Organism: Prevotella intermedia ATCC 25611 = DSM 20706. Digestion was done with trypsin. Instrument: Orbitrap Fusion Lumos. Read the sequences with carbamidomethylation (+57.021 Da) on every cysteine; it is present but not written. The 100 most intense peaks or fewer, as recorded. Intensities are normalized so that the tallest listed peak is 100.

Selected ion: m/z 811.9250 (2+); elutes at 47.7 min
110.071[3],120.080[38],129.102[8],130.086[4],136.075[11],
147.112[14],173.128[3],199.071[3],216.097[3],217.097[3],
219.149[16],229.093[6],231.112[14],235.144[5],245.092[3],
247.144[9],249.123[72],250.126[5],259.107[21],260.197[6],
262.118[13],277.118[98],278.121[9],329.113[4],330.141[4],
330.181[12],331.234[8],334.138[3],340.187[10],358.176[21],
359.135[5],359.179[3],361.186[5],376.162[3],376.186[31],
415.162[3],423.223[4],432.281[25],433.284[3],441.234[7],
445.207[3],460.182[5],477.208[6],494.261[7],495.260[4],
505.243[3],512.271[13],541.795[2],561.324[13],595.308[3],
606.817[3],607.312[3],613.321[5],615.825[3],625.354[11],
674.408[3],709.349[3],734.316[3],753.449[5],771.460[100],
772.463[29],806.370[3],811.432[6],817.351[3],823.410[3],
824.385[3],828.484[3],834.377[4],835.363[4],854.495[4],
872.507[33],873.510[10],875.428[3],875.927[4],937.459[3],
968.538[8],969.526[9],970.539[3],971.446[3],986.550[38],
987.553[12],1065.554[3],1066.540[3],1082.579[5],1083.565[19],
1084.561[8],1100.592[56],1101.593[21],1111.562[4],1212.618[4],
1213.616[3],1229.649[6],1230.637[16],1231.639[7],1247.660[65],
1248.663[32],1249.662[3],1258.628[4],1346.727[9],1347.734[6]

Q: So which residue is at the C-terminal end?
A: K = lysine.

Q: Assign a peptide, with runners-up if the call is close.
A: EFVFNNTPLETAIK
Posterior probability: 99%

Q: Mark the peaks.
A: 771.46 y7; 277.12 b2; 249.12 a2; 1247.66 y11; 1100.59 y10; 986.55 y9; 120.08 F immonium; 872.51 y8; 1248.66 y11 isotope; 376.19 b3; 772.46 y7 isotope; 432.28 y4; 1101.59 y10 isotope; 358.18 b3-H2O; 259.11 b2-H2O; 1083.57 y10-NH3; 1230.64 y11-NH3; 219.15 FV-CO internal; 147.11 y1; 262.12 FN internal; 561.32 y5; 512.27 PLETA internal; 987.55 y9 isotope; 625.35 PLETAI internal; 340.19 PLE internal; 873.51 y8 isotope; 1346.73 y12; 969.53 y9-NH3; 278.12 b2 isotope; 247.14 FV internal; 1084.56 y10-NH3 isotope; 331.23 y3; 129.10 y1-H2O; 968.54 y9-H2O; 441.23 TPLE internal; 1231.64 y11-NH3 isotope; 260.20 y2; 229.09 NN internal; 1229.65 y11-H2O; 477.21 FNNT internal; 1347.73 y12 isotope; 250.13 a2 isotope; 753.45 y7-H2O; 1082.58 y10-H2O; 361.19 VFN internal; 330.14 NNT internal; 130.09 y1-NH3; 835.36 b7-NH3; 854.50 y8-H2O; 834.38 b7-H2O; 1249.66 y11 2nd isotope; 674.41 y6; 216.10 NT internal; 505.24 b4-H2O; 433.28 y4 isotope; 376.16 FNN internal; 734.32 b6-NH3; 359.18 b3-H2O isotope; 615.83 y11-NH3²⁺; 541.80 y10-H2O²⁺

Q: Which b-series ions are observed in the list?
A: b2 and b3.

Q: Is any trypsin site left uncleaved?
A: No, none.

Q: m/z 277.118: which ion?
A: m/z 277.118 represents b2, namely the first 2 residues (EF), charge 1+.

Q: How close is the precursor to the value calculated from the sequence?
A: A theoretical m/z of 811.9249 puts the error at +0.2 ppm.